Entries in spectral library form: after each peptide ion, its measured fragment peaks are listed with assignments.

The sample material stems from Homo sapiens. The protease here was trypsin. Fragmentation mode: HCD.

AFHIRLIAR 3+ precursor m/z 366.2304
110.072	0.16 = imm H
112.087	0.02 = imm R-NH3
115.087	0.01
120.081	0.46 = imm F
158.092	0.02 = y1-NH3
166.061	0.01
170.060	0.01
173.129	0.01
175.119	0.13 = y1
178.134	0.01
191.118	0.30 = a2
204.130	0.02
219.113	0.03 = b2
223.155	0.05 = int HI-CO
229.130	0.01 = y2-NH3
246.156	0.04 = y2
251.150	0.04 = int HI
253.166	0.02
257.140	0.02 = int FH-CO
268.108	0.02
277.663	0.01
285.135	0.05 = int FH
293.528	0.46 = y7^3
303.216	0.01
313.182	0.02 = b5^2
314.716	0.07 = y5^2
317.214	0.01
338.161	0.04 = b3-H2O
342.550	0.10 = y8^3
354.550	0.04
356.171	0.04 = b3
359.240	0.04 = y3
371.258	0.43 = y6^2
390.225	0.01
407.252	0.01 = int HIR
409.774	0.01
410.271	0.02
418.778	0.01
422.271	0.03
431.275	0.15 = y7-NH3^2
439.788	1.00 = y7^2
472.326	0.08 = y4
503.309	0.02
504.808	0.02 = y8-NH3^2
513.322	0.31 = y8^2
567.399	0.01
568.395	0.01
585.409	0.01
586.403	0.01
611.399	0.06 = y5-NH3
633.424	0.01
676.461	0.03
681.478	0.01
704.456	0.03
721.481	0.01
722.471	0.03
724.482	0.06 = y6-NH3
852.530	0.01
Certainty: firm, 99%